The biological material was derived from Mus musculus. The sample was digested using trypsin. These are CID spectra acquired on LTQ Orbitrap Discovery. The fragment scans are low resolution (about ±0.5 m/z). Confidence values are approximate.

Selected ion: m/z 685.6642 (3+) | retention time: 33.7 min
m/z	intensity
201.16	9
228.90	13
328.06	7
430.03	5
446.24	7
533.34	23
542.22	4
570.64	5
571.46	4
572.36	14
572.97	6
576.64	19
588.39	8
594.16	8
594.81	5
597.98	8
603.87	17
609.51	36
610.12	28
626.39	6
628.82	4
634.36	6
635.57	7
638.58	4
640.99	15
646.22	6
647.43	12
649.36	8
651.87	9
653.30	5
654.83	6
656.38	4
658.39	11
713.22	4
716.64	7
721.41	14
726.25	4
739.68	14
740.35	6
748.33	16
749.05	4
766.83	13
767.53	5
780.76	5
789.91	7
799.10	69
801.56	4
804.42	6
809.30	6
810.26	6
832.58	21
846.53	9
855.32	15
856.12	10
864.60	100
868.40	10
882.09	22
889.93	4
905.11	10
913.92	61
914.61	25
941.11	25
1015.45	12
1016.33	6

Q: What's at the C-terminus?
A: Arginine, i.e. R.

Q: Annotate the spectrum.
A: y4 (446.24), y5 (533.34), y6 (634.36), y7 (721.41), y8 (868.40), y9 (1015.45), y10 2+ (572.36), y11 2+ (640.99), y13 2+ (748.33), y14 2+ (799.10), y15 2+ (864.60), y15 3+ (576.64), y16 2+ (913.92), y16 3+ (609.51), y17 3+ (647.43), b3 (328.06), b10 2+ (594.16), b17 2+ (941.11), y14-H2O 2+ (789.91), y16-H2O 2+ (905.11), b5-H2O (542.22), a2 (201.16), b15 2+ or y15-H2O 2+ (855.32), y9 iso1 (1016.33)

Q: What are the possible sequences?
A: DIVMTQSHKFM[Oxidation]STSVGDR
Probability: 99%

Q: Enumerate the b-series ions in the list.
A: b3, b10 and b17.